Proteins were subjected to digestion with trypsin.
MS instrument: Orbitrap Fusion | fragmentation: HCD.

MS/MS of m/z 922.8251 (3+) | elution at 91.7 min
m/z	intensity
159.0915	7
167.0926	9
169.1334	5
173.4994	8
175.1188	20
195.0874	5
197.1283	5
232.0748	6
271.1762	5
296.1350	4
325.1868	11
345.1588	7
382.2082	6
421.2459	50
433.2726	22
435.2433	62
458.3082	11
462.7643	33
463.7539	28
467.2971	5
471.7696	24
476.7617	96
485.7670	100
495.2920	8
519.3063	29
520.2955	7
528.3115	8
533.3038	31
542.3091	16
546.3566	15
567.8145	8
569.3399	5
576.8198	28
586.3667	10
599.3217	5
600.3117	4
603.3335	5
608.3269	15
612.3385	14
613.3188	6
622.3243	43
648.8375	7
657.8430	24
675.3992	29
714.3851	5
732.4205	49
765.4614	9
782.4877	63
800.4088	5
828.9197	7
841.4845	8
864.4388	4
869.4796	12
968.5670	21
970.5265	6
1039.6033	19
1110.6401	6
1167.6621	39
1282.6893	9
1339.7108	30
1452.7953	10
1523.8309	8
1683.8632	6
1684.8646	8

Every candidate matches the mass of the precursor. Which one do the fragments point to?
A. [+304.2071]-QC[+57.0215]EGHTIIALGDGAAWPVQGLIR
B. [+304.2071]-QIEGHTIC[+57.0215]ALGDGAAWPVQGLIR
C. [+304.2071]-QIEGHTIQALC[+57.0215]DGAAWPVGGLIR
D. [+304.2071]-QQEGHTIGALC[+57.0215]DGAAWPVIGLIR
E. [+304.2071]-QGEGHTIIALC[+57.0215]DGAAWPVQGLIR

B, which is [+304.2071]-QIEGHTIC[+57.0215]ALGDGAAWPVQGLIR. Matched b and y ions by option: 19 for A, 28 for B, 16 for C, 5 for D and 13 for E.

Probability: 99%
Assignments: [(175.1188, "y1"), (458.3082, "y4"), (586.3667, "y5"), (782.4877, "y7"), (968.5670, "y8"), (1039.6033, "y9"), (1110.6401, "y10"), (1167.6621, "y11"), (1282.6893, "y12"), (1339.7108, "y13"), (1452.7953, "y14"), (1523.8309, "y15"), (1683.8632, "y16"), (433.2726, "b1"), (546.3566, "b2"), (675.3992, "b3"), (732.4205, "b4"), (869.4796, "b5"), (435.2433, "b5^2"), (970.5265, "b6"), (485.7670, "b6^2"), (542.3091, "b7^2"), (622.3243, "b8^2"), (657.8430, "b9^2"), (714.3851, "b10^2"), (800.4088, "b12^2"), (828.9197, "b13^2"), (864.4388, "b14^2"), (271.1762, "y2-NH3"), (569.3399, "y5-NH3"), (765.4614, "y7-NH3"), (476.7617, "b6-H2O^2"), (533.3038, "b7-H2O^2"), (613.3188, "b8-H2O^2"), (648.8375, "b9-H2O^2"), (841.4845, "a5"), (167.0926, "int. GH-CO"), (169.1334, "int. PV-CO"), (195.0874, "int. GH"), (197.1283, "int. PV"), (232.0748, "int. C[+57.0215]A"), (296.1350, "int. GHT"), (325.1868, "int. PVQ"), (345.1588, "int. IC[+57.0215]A"), (382.2082, "int. PVQG"), (495.2920, "int. PVQGL"), (159.0915, "Imm-W"), (1684.8646, "y16 isotope")]